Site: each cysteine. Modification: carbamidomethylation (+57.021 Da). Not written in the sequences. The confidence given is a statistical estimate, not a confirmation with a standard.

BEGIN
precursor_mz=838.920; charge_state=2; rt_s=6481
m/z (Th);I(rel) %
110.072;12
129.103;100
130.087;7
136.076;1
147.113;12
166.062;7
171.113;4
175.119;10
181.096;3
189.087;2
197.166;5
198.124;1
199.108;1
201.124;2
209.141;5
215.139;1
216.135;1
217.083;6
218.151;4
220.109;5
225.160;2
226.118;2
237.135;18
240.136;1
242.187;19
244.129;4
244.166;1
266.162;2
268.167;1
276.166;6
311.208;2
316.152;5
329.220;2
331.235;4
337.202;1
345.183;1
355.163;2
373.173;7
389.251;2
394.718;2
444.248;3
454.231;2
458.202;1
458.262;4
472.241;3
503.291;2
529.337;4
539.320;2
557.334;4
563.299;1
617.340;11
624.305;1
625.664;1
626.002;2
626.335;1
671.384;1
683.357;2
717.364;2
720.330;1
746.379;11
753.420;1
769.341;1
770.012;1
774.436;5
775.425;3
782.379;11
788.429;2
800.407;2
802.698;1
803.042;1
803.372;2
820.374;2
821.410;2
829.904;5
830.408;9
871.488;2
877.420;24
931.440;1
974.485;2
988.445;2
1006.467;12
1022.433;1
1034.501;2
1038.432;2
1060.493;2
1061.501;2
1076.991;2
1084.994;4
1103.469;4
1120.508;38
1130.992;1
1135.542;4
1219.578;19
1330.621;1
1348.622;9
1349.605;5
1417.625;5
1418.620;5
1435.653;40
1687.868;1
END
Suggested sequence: LKSEVNEMENNLTR (prob. 99%)
PTMs: none; Calculated mass: 1675.8199 Da; Matched intensity: 51%; From protein: TGF-beta-activated kinase 1 and MAP3K7-binding protein 2 (TAB2, Q9NYJ8); Observed mass: 1675.825 Da
Matched peaks:
175.12 y1
276.17 y2
389.25 y3
503.29 y4
617.34 y5
746.38 y6
877.42 y7
1006.47 y8
1120.51 y9
1219.58 y10
1348.62 y11
1435.65 y12
782.38 y13^2
242.19 b2
329.22 b3
458.26 b4
557.33 b5
671.38 b6
800.41 b7
1060.49 b9
988.45 y8-18
1103.47 y9-17
1330.62 y11-18
1417.63 y12-18
1418.62 y12-17
225.16 b2-17
311.21 b3-18
539.32 b5-18
529.34 a5
829.90 parent-18^2
830.41 parent-17^2
189.09 internal-SE-28
198.12 internal-KS-18
215.14 internal-LT
216.14 internal-KS
217.08 internal-SE
316.15 internal-SEV
444.25 internal-KSEV
1061.50 b9 iso1

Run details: organism=Homo sapiens. Sample conditions: material: cell line; strain: PEO1. Proteins were subjected to digestion with trypsin. The method of fragmentation was HCD.